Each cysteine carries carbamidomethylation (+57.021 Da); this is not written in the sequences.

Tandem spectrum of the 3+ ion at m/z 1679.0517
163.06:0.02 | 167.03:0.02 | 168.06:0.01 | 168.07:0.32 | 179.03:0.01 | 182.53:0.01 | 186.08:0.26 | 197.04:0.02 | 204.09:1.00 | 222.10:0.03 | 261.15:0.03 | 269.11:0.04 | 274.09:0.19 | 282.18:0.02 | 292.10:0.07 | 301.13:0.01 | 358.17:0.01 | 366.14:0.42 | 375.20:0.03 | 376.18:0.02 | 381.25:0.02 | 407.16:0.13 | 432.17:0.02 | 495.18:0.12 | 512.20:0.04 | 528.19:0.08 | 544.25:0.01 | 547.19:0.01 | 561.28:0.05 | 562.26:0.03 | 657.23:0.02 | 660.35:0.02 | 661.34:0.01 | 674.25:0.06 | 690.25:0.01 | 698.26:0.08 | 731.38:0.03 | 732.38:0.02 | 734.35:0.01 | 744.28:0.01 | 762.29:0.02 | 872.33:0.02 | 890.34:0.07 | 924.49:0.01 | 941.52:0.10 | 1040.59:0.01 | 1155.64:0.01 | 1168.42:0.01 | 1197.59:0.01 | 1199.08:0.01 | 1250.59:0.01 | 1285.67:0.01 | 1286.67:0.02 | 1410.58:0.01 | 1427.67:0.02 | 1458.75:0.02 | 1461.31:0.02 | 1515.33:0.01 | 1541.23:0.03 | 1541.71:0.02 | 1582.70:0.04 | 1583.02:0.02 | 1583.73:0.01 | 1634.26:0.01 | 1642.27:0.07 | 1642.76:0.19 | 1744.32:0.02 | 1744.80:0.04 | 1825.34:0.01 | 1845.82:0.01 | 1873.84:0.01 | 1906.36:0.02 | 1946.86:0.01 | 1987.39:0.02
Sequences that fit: unknown

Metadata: Proteins digested either in solution (ISD) or by protein aggregation capture (PAC); optional plasma pretreatments coded SMSC and RPR; LC-MS/MS proteomics. Protein digestion was performed with trypsin. The technique used to fragment the peptides was HCD.